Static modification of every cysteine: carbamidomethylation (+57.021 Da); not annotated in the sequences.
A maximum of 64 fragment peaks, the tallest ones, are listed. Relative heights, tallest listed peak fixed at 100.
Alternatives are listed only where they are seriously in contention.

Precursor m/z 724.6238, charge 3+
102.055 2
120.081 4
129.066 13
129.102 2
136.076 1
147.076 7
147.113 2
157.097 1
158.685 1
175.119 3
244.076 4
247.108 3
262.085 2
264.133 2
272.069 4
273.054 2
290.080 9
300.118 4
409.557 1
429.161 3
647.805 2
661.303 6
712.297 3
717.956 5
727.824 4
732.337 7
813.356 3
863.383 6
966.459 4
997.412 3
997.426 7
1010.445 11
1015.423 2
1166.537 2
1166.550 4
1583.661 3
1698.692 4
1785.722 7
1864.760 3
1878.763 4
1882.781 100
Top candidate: ECPSDECGAGVFMASHFDR, almost certain
Modifications: only the fixed ones | Theoretical neutral mass: 2170.8507 Da | Precursor mass error: -0.5 ppm | Matched intensity: 77% | Bonds covered: 12 of 18 | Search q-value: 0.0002 | Species: Homo sapiens
Assigned peaks: a1 102.055, immonium F 120.081, internal-GA 129.066, internal-GV-CO 129.102, internal-GV 157.097, y1 175.119, a2 262.085, b2-H2O 272.069, b2 290.080, internal-PSD 300.118, internal-PSDE 429.161, y12(2+) 647.805, y5 661.303, y13(2+) 727.824, y6 732.337, y7 863.383, y8 1010.445, y10 1166.537, y14 1583.661, y15 1698.692, y16 1785.722, y17-H2O 1864.760, y17 1882.781

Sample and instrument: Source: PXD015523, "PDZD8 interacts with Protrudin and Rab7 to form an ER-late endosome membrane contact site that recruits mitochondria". The biological material was derived from Homo sapiens. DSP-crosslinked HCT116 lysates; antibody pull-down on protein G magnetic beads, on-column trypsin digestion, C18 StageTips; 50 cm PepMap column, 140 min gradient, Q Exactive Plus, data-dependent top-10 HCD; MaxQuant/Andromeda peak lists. Sample conditions: strain: HCT116; material: cells; treatment: DSP crosslinking; extract: immunoprecipitation, on-bead tryptic digest. The protease here was trypsin. Acquisition was done on Q Exactive Plus. Processing: isotope clusters collapsed and converted to charge 1; other peaks left as measured.